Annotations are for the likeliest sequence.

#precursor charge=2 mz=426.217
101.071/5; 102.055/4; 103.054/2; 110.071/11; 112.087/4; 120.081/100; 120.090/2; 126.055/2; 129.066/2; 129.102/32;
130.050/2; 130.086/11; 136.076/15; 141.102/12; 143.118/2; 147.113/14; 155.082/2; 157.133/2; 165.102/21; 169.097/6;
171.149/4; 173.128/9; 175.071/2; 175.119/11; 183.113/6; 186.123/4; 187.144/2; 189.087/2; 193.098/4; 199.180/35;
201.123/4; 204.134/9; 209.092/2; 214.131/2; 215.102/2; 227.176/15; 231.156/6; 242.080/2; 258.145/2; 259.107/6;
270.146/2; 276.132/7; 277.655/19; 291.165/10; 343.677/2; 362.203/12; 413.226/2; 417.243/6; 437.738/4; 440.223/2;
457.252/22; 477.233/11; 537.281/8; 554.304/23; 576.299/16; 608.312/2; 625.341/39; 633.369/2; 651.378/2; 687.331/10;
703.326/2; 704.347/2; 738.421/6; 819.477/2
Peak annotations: 147.113 is y1, 204.134 is y2, 291.165 is y3, 362.203 is y4, 477.233 is y5, 576.299 is y6, 704.347 is y7, 276.132 is b2, 129.102 is y1-H2O, 130.086 is y1-NH3, 186.123 is y2-H2O, 687.331 is y7-NH3, 343.677 is y7-H2O^2, 259.107 is b2-NH3, 101.071 is imm Q, 120.081 is imm F
Proposed sequence: FQVDASGK [99%]
Mods: none
Elemental formula: C37H58N10O13
Matched intensity: 43%
Cleavages seen: 7 of 7
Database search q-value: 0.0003
Neutral mass: 850.419 Da
Stretches of unproven order: none

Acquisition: Biological source: Sus scrofa domesticus. The sample: strain: primary endometrial cells; material: extracellular vesicles from cell culture medium; medium: DMEM without fetal bovine serum. Protease for the digest: trypsin. The instrument used was Q Exactive.